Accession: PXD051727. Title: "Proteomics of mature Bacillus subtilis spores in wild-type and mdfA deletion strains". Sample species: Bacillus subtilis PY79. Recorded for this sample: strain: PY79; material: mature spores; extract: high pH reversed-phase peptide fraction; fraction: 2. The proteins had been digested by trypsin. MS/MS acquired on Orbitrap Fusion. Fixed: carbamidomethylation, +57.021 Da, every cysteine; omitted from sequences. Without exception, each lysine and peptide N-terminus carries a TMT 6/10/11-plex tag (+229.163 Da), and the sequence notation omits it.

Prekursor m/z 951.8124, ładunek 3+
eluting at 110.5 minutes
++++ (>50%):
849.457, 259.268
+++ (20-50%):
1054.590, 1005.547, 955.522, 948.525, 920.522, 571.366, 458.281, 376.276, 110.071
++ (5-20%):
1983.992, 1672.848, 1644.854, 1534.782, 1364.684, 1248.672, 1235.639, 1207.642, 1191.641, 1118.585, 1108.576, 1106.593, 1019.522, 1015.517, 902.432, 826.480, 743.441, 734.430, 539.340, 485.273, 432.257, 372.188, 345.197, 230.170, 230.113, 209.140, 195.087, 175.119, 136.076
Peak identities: 849.46 = b5, 110.07 = imm(H), 571.37 = b3, 948.53 = b6, 1005.55 = b7, 458.28 = b2, 345.20 = b1, 230.17 = tag ion, 734.43 = b4, 175.12 = y1, 1364.68 = b10, 1019.52 = y9-CH4SO, 136.08 = imm(Y), 195.09 = int GH, 1534.78 = b12, 1118.59 = y10-CH4SO, 1235.64 = b9, 1207.64 = a9, 743.44 = y7-CH4SO, 1106.59 = b8
Rank 1: DLLYDVGTEEIGHVEM[Oxidation]LATM[Oxidation]ISR, probability 0.99
Modifications: oxidation on M16 and oxidation on M20 | Formula: C120[13C]4H202N29[15N]O42S2 | Calculated mass: 2852.4139 Da | Error: +0.5 ppm | Bond coverage: 12 of 22 | Protein: Uncharacterized protein YjqC (yjqC, O34423) | Measured neutral mass: 2852.415 Da | Residues the ladder does not order: I11-G12, H13-S22